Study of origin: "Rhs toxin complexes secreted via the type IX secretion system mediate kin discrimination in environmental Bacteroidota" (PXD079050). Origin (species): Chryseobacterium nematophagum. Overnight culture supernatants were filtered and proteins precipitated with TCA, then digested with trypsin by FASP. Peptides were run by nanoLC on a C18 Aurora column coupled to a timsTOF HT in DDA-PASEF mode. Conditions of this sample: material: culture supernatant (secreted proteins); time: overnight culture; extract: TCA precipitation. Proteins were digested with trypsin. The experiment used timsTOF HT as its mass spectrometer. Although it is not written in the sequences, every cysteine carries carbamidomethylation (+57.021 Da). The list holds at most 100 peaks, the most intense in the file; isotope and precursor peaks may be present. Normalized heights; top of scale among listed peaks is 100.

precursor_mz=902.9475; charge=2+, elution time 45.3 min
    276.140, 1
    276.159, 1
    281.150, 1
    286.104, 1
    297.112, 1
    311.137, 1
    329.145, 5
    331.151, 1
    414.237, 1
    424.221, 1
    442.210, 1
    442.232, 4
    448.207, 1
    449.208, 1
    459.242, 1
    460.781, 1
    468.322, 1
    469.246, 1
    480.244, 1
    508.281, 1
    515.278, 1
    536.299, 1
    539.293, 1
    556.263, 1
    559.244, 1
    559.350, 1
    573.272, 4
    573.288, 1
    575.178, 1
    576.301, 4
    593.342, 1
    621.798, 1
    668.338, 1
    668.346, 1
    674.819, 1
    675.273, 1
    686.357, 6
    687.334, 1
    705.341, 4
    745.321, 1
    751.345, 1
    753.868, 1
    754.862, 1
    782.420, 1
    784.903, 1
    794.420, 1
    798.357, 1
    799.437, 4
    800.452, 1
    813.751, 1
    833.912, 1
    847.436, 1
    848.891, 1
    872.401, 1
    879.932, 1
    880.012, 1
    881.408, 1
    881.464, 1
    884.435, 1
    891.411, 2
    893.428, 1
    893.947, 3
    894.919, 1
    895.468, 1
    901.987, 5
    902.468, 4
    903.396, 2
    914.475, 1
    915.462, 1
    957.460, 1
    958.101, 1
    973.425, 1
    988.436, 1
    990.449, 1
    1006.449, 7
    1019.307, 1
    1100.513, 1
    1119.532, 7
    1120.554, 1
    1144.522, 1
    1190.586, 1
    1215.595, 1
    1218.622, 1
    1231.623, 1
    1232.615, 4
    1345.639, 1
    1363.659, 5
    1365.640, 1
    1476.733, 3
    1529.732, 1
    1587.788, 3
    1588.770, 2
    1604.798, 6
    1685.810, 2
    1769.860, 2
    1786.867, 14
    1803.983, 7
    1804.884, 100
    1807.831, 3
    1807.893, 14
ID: EAQIMLLDWEKGDEK
Estimated probability: 0.99
Elemental formula: C79H125N19O27S
Calculated mass: 1803.8713 Da
Error: +5.1 ppm
Share of listed intensity explained: 65%
Cleavages seen: 11 of 14
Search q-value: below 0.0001
Protein's organism: Chryseobacterium nematophagum
Measured neutral mass: 1803.880 Da
Stretches of unproven order: E1-A2, G12-D13, E14-K15
Marked peaks: 276.16 y2; 311.14 b3-H2O; 329.15 b3; 414.24 a4; 424.22 b4-H2O; 442.23 b4; 448.21 y4; 573.27 b5; 576.30 y5; 668.34 b6-H2O; 686.36 b6; 687.33 y6-H2O; 705.34 y6; 782.42 b7-NH3; 799.44 b7; 891.41 y7; 893.95 prec-H2O++; 914.48 b8; 988.44 y8-H2O; 1006.45 y8; 1119.53 y9; 1215.60 y10-NH3; 1232.62 y10; 1345.64 y11-H2O; 1363.66 y11; 1476.73 y12; 1529.73 b13; 1587.79 y13-NH3; 1604.80 y13; 1804.88 prec